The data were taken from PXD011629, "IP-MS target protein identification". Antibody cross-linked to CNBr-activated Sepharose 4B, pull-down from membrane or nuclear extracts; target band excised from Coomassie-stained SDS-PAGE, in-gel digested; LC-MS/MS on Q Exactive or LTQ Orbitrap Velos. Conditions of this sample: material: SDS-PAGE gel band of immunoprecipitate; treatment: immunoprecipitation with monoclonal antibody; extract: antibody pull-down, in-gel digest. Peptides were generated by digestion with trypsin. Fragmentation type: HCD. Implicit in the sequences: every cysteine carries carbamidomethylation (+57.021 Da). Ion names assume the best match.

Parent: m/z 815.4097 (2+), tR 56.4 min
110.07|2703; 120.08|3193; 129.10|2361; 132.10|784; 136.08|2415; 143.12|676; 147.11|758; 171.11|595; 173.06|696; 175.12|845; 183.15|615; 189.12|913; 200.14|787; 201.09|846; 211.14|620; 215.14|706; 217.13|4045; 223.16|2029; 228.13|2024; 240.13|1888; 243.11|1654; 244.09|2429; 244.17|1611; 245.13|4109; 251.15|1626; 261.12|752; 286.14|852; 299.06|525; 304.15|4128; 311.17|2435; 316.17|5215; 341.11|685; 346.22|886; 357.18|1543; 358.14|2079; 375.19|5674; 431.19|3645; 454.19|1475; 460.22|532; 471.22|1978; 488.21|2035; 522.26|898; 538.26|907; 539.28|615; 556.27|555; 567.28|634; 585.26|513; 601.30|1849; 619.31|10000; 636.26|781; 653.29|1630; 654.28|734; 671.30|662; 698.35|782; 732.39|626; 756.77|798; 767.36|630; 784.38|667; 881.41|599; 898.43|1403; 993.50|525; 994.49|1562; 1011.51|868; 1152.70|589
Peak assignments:
- y1, 132.10
- y2, 189.12
- y3, 304.15
- y4, 375.19
- y5, 522.26
- y6, 619.31
- y7, 732.39
- b2, 201.09
- b5, 556.27
- b6, 671.30
- b7, 784.38
- b8, 898.43
- b9, 1011.51
- y2-H2O, 171.11
- y3-H2O, 286.14
- y4-H2O, 357.18
- b5-H2O, 538.26
- b6-H2O, 653.29
- b6-NH3, 654.28
- b7-NH3, 767.36
- b8-NH3, 881.41
- b9-H2O, 993.50
- b9-NH3, 994.49
- internal AN[+0.9840]G, 244.09
- internal PFA, 316.17
- internal NQD, 358.14
- internal PFAN[+0.9840], 431.19
- internal LNQD, 471.22
- internal PFAN[+0.9840]G, 488.21
- immonium F, 120.08
Best match: EALNQDINIPFAN[+0.9840]GI
How sure: 99%
Modifications: deamidation on N13
Monoisotopic mass: 1628.8046 Da
Cleavages seen: 11 of 14
Residues the ladder does not order: E1-A2, L3-Q5